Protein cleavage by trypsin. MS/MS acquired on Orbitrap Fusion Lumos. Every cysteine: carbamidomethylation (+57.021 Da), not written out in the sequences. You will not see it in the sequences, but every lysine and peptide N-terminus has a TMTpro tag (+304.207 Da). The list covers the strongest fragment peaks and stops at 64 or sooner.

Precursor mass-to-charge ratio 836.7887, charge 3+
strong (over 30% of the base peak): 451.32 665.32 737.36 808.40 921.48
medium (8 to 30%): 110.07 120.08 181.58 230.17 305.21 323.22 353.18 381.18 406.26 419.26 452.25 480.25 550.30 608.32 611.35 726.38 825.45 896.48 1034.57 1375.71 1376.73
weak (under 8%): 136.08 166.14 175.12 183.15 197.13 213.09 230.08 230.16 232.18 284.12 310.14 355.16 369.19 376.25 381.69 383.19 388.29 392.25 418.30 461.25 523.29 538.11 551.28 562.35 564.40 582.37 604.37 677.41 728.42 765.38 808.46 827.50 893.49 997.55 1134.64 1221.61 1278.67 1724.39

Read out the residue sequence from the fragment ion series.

The precursor sits at m/z 836.7887 with charge 3+, so the neutral mass is 2507.344 Da.

With water plus a proton (19.018) as the starting point, the y ladder from the C-terminus reads:
y1 451.32: +432.30 = K(+304.21)
y2 611.35: +160.03 = C(+57.02)
y3 726.38: +115.03 = D
y4 825.45: +99.07 = V
y5 896.48: +71.03 = A
y? 1278.67: +382.19 = an unresolved gap
y? 1375.71: +97.04 = P
Beyond the last y ion, up to the whole peptide (MH+): 1132.64 = an unresolved gap

Here is the b series, read from the N-terminus and starting from a proton (1.007):
b1 392.25: +391.24 = S with the terminal +304.21
b3 608.32: +216.07 = tentatively D + T, or E + S, order unknown
b4 737.36: +129.04 = E
b5 808.40: +71.04 = A
b6 921.48: +113.08 = L/I
b7 1034.57: +113.09 = L/I

Between the cleavages of b 1034.57 and y 1375.71, by the precursor mass: 99.08 = V

That gives S[216.07 Da]EALLVP[382.19 Da]AVDCK; these steps do not settle the rest. L = Leu or Ile.

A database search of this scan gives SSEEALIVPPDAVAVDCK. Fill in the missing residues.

The gap of 216.07 is SE, calculated 216.075.
The gap of 382.19 is PDAV, calculated 382.185.
Total: 2507.344 Da calculated, 2507.344 Da from the precursor.

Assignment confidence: 0.99
Matched peaks:
197.13,int VP
213.09,int PD
284.12,int PDA
305.21,tag ion
310.14,int PPD
381.18,int PPDA
383.19,int PDAV
392.25,b1
451.32,y1
480.25,int PPDAV
551.28,int PPDAVA
608.32,b3
611.35,y2
726.38,y3
737.36,b4
808.40,b5
825.45,y4
893.49,a6
896.48,y5
921.48,b6
1034.57,b7
1278.67,y9
1375.71,y10
1376.73,y10 13C